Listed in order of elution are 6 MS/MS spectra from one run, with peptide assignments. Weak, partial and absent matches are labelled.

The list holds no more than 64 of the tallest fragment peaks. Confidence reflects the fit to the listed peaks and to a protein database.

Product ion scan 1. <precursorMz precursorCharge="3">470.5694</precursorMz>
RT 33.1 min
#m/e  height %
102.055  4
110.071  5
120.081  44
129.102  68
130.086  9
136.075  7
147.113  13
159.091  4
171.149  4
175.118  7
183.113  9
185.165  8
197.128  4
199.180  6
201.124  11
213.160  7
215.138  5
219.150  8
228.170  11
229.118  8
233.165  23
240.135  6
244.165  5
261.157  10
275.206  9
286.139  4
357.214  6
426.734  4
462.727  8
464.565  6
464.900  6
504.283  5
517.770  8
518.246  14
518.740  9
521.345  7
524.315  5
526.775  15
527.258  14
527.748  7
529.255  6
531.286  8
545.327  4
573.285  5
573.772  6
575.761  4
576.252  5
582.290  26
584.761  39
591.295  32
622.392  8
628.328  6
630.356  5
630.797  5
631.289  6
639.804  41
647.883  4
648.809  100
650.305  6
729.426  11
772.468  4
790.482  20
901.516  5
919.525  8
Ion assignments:
147.113  y_1 +K
261.157  y_3 +GG
526.775  y_10++
591.295  y_11++ +E
648.809  y_12++ +D
229.118  b_2 +LD
129.102  y_1-H2O
130.086  y_1-NH3
517.770  y_10-H2O++
582.290  y_11-H2O++
639.804  y_12-H2O++
201.124  a_2
464.565  precursor-H2O+++
102.055  immonium E
464.900  precursor-H2O+++ isotope
Top candidate: LDEAEQLALKGGK plus a calcium ion in place of two protons (+37.947 Da), site not determined 0.20; LDEAEQIALKGGK with a calcium ion in place of two protons (+37.947 Da) (unlocalised) 0.20; none of these 0.60
These differ only by I and L, which have the same mass.

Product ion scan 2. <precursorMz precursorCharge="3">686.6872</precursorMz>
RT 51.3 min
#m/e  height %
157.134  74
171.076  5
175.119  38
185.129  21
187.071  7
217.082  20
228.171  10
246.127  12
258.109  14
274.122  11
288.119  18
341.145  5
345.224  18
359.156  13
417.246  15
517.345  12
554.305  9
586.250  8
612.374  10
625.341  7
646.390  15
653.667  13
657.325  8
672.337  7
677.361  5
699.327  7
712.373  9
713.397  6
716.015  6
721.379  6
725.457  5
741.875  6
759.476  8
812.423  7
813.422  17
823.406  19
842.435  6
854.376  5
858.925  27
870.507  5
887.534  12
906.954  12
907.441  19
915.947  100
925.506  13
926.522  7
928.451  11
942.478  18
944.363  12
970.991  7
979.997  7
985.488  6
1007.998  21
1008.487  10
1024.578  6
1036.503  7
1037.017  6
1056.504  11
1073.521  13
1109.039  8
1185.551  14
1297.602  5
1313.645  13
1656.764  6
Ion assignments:
175.119  y_1 +R
517.345  y_4 +TLK
646.390  y_5 +E
759.476  y_6 +L
887.534  y_7 +Q
677.361  y_11++
741.875  y_12++ +E
823.406  y_13++ +Y
858.925  y_14++ +A
915.947  y_15++ +N
979.997  y_16++ +K
653.667  y_16+++
228.171  b_2 +VK
1056.504  b_9
942.478  b_16++
870.507  y_7-NH3
907.441  y_15-NH3++
970.991  y_16-H2O++
Top candidate: VKNAYEESLDQLETLKR plus a sodium ion in place of a proton (+21.982 Da), site not determined 0.90

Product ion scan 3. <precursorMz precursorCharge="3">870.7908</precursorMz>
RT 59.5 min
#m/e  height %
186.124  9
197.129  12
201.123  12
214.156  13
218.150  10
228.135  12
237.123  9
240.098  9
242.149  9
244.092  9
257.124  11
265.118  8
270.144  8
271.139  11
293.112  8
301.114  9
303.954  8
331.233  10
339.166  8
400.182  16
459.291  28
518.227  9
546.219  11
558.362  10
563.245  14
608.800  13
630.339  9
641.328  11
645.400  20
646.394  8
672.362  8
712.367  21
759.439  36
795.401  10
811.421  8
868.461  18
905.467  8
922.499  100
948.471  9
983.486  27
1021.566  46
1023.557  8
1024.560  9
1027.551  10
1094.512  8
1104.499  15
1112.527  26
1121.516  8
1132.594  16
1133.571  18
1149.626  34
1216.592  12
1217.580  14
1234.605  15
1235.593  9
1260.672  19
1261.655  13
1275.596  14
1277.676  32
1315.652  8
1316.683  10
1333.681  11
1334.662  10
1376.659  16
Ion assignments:
218.150  y_2 +AK
331.233  y_3 +L
459.291  y_5 +GA
558.362  y_6 +V
645.400  y_7 +S
759.439  y_8 +N
922.499  y_9 +Y
1021.566  y_10 +V
1149.626  y_11 +Q
1277.676  y_12 +Q
1024.560  y_19++
271.139  b_3 +VGN
400.182  b_4 +E
563.245  b_5 +Y
948.471  b_8 +VTK(cam)
1133.571  b_10 +GQ
1234.605  b_11 +T
1333.681  b_12 +V
795.401  b_14++ +QQ
983.486  b_17++ +VYN
201.123  y_2-NH3
905.467  y_9-NH3
1132.594  y_11-NH3
1260.672  y_12-NH3
630.339  y_12-H2O++
546.219  b_5-NH3
1216.592  b_11-H2O
1217.580  b_11-NH3
608.800  b_11-H2O++
1315.652  b_12-H2O
228.135  internal VQ
242.149  internal GAL
244.092  internal NE
257.124  internal QQ
265.118  internal EY-CO
293.112  internal EY
301.114  internal GNE
Top candidate: VGNEYVTK(cam)GQTVQQVYNSVGALAK 0.70; none of these 0.30

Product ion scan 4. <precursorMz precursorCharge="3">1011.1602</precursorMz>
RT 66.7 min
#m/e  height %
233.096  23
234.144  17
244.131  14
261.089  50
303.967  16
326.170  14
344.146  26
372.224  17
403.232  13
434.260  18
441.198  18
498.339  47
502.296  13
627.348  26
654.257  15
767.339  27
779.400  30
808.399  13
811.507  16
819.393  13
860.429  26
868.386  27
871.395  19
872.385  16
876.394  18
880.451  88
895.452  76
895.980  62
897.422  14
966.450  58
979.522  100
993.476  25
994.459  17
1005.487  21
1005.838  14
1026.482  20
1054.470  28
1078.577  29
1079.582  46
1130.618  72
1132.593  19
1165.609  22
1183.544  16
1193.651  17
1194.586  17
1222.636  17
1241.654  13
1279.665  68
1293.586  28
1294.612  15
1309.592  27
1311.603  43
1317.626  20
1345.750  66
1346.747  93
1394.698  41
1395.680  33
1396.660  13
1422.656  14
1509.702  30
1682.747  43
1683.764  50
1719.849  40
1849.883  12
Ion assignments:
403.232  y_3 +VER
502.296  y_4 +V
779.400  y_6 +NY
880.451  y_7 +T
979.522  y_8 +V
1078.577  y_9 +V
1165.609  y_10 +S
1222.636  y_11 +G
1279.665  y_12 +G
1394.698  y_13 +D
1509.702  y_14 +D
1719.849  y_16 +PL
860.429  y_16++
244.131  b_2 +KD
654.257  b_5 +SC(cam)Y
767.339  b_6 +L
868.386  b_7 +T
1054.470  b_8 +W
1311.603  b_10 +KE
876.394  b_14++
1026.482  b_18++
1183.544  b_21++ +VTN
1293.586  b_10-H2O
326.170  internal PLD
344.146  internal LDD
441.198  internal PLDD
1079.582  y_9 isotope
Top candidate: KDSC(cam)YLTWKEPLDDGGSVVTNYVVER picked at isotope +1 0.99

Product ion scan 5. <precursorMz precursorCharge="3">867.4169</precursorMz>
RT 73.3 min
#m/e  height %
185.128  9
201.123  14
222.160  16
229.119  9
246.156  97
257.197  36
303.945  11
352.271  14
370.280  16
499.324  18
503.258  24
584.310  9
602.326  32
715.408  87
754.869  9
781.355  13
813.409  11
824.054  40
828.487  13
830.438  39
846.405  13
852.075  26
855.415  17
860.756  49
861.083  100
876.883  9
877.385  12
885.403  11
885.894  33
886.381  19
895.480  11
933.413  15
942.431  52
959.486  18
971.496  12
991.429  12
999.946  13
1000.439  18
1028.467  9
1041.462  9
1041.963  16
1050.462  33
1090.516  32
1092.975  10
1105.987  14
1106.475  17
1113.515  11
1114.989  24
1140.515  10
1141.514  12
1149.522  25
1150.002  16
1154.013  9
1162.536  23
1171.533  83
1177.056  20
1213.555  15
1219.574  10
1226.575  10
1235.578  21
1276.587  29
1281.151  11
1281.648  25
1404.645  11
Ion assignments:
246.156  y_2 +AR
503.258  y_4 +QE
602.326  y_5 +V
830.438  y_7 +DI
959.486  y_8 +E
257.197  b_2 +KK
370.280  b_3 +L
499.324  b_4 +E
715.408  b_6 +TD
828.487  b_7 +I
1113.515  b_19++
1213.555  b_21++ +EA
584.310  y_5-H2O
813.409  y_7-NH3
352.271  b_3-H2O
877.385  b_15-NH3++
Top candidate: KKLETDISQIQGEM(ox)EDIVQEAR with an aluminium ion in place of three protons (+23.958 Da) (unlocalised) 0.90

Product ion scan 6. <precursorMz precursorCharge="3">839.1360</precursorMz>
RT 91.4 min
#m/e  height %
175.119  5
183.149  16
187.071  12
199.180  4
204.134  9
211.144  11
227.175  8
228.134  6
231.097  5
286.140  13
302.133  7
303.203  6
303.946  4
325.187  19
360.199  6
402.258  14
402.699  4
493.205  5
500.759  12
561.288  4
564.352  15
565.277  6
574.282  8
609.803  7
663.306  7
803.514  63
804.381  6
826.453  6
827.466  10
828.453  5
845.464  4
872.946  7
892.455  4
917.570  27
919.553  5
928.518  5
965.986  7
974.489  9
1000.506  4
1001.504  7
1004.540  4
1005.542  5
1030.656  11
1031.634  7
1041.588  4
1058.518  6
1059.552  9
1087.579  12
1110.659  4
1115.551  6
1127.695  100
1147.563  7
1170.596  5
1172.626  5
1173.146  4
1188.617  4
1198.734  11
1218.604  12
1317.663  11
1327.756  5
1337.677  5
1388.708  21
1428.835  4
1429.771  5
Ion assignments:
175.119  y_1 +R
402.258  y_3 +RA
1147.563  y_10
574.282  y_10++
1388.708  y_12 +LQ
1000.506  y_9-H2O
1001.504  y_9-NH3
500.759  y_9-H2O++
565.277  y_10-H2O++
Top candidate: LKSLEAEILQLQEELASSERAR picked at isotope +2 0.45; none of these 0.55

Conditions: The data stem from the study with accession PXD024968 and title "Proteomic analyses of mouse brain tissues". Organism(s): Mus musculus. Proteins were proteolysed with trypsin. Spectra were recorded on Q Exactive HF using HCD fragmentation.